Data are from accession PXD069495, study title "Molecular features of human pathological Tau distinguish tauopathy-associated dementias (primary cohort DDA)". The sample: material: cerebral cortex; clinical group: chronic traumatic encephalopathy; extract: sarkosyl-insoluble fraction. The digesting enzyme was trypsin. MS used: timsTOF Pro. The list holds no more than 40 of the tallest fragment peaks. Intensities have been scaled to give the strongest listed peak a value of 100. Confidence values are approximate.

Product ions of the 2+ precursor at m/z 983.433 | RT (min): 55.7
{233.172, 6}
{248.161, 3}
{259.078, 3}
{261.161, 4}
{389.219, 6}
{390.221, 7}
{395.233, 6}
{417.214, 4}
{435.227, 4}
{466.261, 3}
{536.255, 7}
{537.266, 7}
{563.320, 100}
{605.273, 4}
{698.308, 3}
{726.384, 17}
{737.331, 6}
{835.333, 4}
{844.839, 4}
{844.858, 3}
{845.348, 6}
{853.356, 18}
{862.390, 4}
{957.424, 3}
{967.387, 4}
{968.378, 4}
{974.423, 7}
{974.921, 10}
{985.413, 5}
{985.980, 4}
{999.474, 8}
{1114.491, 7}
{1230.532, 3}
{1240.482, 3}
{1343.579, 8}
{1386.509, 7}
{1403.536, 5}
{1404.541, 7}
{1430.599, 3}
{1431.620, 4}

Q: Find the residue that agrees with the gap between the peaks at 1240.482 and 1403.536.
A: Measured gap 163.054 versus residue mass 163.063: a match to tyrosine (Y).

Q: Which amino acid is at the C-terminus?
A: Lysine (K).

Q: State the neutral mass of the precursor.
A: Taking the proton mass 1.00728 off the m/z and then multiplying by 2 gives 1964.851 Da.

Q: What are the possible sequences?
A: FLQM(ox)SNDDSDAYPAFTK [0.99]

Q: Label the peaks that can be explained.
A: y5 (563.320), y15 2+ (853.356), y6 (726.384), precursor-NH3 2+ (974.921), y12 (1343.579), y9 (999.474), precursor-H2O 2+ (974.423), b4 (536.255), b12 13C (1404.541), b12-NH3 (1386.509), b3 (389.219), b6 (737.331), y3 (395.233), y15-NH3 2+ 13C (845.348), b12 (1403.536), b5-H2O (605.273), b2 (261.161), b7-NH3 (835.333), y15-NH3 2+ (844.839), b8 (967.387), internal-PAFT (417.214), y2 (248.161), y13 (1430.599), b11 (1240.482)